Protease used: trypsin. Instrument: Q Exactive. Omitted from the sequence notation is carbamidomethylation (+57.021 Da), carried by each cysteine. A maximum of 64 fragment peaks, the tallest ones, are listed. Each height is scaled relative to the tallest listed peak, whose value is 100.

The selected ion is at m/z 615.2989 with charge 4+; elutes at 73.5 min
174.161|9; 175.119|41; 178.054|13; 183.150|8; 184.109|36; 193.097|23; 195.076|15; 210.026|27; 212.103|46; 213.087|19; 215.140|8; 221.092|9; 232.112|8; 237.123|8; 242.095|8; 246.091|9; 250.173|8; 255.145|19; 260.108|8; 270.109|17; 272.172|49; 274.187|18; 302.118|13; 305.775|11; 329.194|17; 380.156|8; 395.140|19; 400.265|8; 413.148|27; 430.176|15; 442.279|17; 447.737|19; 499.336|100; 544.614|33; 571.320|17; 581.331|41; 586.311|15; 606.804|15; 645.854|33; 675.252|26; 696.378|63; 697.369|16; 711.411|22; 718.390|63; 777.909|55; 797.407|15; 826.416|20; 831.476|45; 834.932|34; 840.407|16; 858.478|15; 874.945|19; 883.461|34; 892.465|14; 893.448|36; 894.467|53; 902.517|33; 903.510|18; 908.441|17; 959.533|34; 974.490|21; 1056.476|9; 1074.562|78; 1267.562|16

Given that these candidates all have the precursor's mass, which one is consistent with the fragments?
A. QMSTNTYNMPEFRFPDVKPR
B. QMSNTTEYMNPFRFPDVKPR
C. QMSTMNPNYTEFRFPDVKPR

The answer is C, QMSTMNPNYTEFRFPDVKPR.

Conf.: almost certain, 99%
Interpreted peaks: 499.336 = y4, 696.378 = y11(2+), 777.909 = y12(2+), 272.172 = y2, 581.331 = y9(2+), 175.119 = y1, 883.461 = y14(2+), 834.932 = y13(2+), 645.854 = y10(2+), 711.411 = y6, 826.416 = y13-NH3(2+), 255.145 = y2-NH3, 874.945 = y14-NH3(2+), 430.176 = b4-H2O, 858.478 = y7, 250.173 = y4(2+), 400.265 = y3, 242.095 = b2-H2O, 232.112 = a2, 260.108 = b2